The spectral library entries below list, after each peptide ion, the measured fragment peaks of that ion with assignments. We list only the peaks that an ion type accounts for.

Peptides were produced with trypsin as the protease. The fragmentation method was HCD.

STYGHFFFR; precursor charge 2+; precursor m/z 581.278
110.0705 = 0.084 = H immonium
120.0798 = 0.075 = F immonium
136.0745 = 0.526 = Y immonium
161.0909 = 0.226 = a2
171.0744 = 0.060 = b2-H2O
175.1180 = 0.229 = y1
189.0865 = 0.215 = b2
195.0866 = 0.094 = int. GH
285.1330 = 0.046 = int. HF
305.1612 = 0.069 = y2-NH3
322.1878 = 0.079 = y2
334.1412 = 0.104 = b3-H2O
358.1482 = 0.092 = int. YGH
377.1960 = 0.600 = y5++
405.7064 = 0.346 = y6++
469.2562 = 0.335 = y3
487.2388 = 0.685 = y7++
518.2332 = 0.165 = a5
528.7515 = 0.064 = y8-H2O++
537.7607 = 0.212 = y8++
546.2242 = 0.122 = b5
572.2758 = 0.218 = precursor-H2O++
616.3229 = 0.704 = y4
693.2919 = 0.073 = b6
753.3815 = 0.436 = y5
810.4050 = 1.000 = y6
973.4683 = 0.736 = y7
Confidence: confident

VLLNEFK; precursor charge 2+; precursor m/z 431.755
84.0803 = 0.126 = K-NH3 immonium
86.0954 = 1.000 = L/I immonium
120.0801 = 0.375 = F immonium
129.1019 = 0.289 = y1-H2O
147.1119 = 0.217 = y1
185.1640 = 0.880 = a2
213.1577 = 0.201 = b2
294.1830 = 0.403 = y2
357.1735 = 0.207 = int. LNE
405.2139 = 0.128 = y3-H2O
423.2311 = 0.140 = y3
537.2579 = 0.261 = y4
650.3501 = 0.609 = y5
763.4324 = 0.338 = y6
Confidence: confident

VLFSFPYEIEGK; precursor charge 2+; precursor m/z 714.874
120.0803 = 0.586 = F immonium
129.1010 = 0.237 = y1-H2O
136.0749 = 0.521 = Y immonium
147.1141 = 0.347 = y1
185.1642 = 0.847 = a2
213.1568 = 0.468 = b2
215.1395 = 0.356 = int. EI-CO
243.1336 = 0.298 = int. EI
316.1552 = 0.312 = y3-NH3
429.2440 = 0.426 = b4-H2O
738.3672 = 0.397 = y6
835.4173 = 1.000 = y7
982.4824 = 0.336 = y8
1069.5237 = 0.413 = y9
1216.5833 = 0.430 = y10
1217.5884 = 0.511 = y10 isotope
Confidence: confident